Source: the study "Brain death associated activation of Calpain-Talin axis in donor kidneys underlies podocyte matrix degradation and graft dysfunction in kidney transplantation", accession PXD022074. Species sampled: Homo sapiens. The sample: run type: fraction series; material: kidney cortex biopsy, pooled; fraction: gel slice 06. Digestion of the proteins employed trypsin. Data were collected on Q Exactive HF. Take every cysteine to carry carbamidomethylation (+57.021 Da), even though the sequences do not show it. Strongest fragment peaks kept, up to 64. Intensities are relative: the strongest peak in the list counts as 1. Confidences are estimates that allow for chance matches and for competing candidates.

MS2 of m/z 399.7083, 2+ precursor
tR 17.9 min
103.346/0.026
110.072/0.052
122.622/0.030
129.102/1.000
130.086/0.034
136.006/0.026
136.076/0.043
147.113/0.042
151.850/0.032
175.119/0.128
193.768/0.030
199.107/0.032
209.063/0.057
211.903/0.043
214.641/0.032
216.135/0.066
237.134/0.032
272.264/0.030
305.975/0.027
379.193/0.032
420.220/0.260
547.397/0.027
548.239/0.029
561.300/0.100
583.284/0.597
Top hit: SKYSGTR
Confidence: 90%
PTMs: none
Elemental formula: C33H55N11O12
Precursor mass error: -1.4 ppm
Explained intensity: 41%
Protein: Tensin-3 (TNS3, Q68CZ2)
Location: 449-455
Organism: Homo sapiens
Neutral mass: 797.402 Da
Peak identities: 175.119 y1, 420.220 y4, 583.284 y5, 216.135 b2, 379.193 b3, 199.107 b2-NH3, 136.076 imm Y